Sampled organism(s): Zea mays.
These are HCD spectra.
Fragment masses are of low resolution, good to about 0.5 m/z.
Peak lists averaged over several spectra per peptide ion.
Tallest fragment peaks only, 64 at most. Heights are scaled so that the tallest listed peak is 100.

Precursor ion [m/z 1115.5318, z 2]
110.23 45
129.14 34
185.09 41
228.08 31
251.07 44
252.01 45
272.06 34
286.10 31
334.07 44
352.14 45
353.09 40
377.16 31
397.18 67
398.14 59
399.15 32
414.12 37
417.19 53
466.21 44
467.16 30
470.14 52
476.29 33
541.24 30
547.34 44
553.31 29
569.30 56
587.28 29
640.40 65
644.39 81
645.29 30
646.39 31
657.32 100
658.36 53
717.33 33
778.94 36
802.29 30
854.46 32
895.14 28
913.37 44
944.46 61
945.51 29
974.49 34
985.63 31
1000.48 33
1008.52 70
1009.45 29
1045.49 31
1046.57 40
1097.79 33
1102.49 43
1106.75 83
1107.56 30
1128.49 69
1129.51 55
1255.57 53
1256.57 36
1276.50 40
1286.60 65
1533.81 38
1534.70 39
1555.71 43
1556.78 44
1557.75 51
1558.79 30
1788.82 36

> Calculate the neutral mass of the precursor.
2229.049 Da, i.e. (m/z − 1.00728) × 2.

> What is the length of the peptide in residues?
Peptide length = 19 residues.

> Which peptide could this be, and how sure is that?
LTHNSFEDGTPSWTPYHLK
Match probability: 99%
Other contenders: none close

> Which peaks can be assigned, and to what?
y1-18 129.14 | b3-18 334.07 | b3 352.14 | y3 397.18 | b4 466.21 | b5 553.31 | y5 657.32 | y5+i 658.36 | y7 944.46 | y7+i 945.51 | y17^2 1008.52 | b10 1102.49 | precursor-18^2 1106.75 | y9 1128.49 | y9+i 1129.51 | y11 1286.60

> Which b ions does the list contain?
b3, b4, b5 and b10.